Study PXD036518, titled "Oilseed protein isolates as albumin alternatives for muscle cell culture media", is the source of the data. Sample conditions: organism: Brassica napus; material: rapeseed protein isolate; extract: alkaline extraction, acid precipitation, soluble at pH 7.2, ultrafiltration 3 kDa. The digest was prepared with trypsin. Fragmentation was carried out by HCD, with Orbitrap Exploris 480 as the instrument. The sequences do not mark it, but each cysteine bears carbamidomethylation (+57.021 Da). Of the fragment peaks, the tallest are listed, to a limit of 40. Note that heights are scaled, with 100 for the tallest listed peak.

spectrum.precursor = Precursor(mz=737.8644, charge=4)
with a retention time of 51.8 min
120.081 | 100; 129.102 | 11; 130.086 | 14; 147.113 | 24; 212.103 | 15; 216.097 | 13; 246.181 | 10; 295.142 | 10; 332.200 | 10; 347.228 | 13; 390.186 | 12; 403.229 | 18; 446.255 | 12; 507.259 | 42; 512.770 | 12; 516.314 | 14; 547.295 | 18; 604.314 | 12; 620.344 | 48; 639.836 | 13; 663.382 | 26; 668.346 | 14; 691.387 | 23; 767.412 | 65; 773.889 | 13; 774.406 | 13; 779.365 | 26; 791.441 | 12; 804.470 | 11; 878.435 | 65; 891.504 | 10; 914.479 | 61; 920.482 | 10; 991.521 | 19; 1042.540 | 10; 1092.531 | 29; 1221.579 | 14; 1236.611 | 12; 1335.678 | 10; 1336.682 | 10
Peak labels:
imm F: 120.081
y1-18: 129.102
y1-17: 130.086
y1: 147.113
internal PN: 212.103
internal NT: 216.097
y2: 246.181
internal FF: 295.142
y3: 347.228
b9^2+: 446.255
y4: 507.259
y8-18^2+: 512.770
b11^2+: 547.295
b12^2+: 604.314
y5: 620.344
b13^2+: 639.836
b14^2+: 668.346
b7: 691.387
y6: 767.412
b16^2+: 773.889
b8: 804.470
b9: 891.504
y7: 914.479
y8: 1042.540
b14: 1335.678
b14 isotope: 1336.682
Putative peptide: KHTGPGILSMANAGPNTN(deam)GSQFFICTVK
Confidence in the match: 85%
Runners-up: other (confidence 15%)
Mods: deamidation on N18 | Molecular formula: C128H202N36O40S2 | Calculated mass: 2947.4320 Da | Error: -1.2 ppm | Backbone bonds with an ion: 16 of 27 | Precursor neutral mass: 2947.428 Da | Order not fixed by the main ion series: K1-I7, M10-A11, P15-N16, T17-S20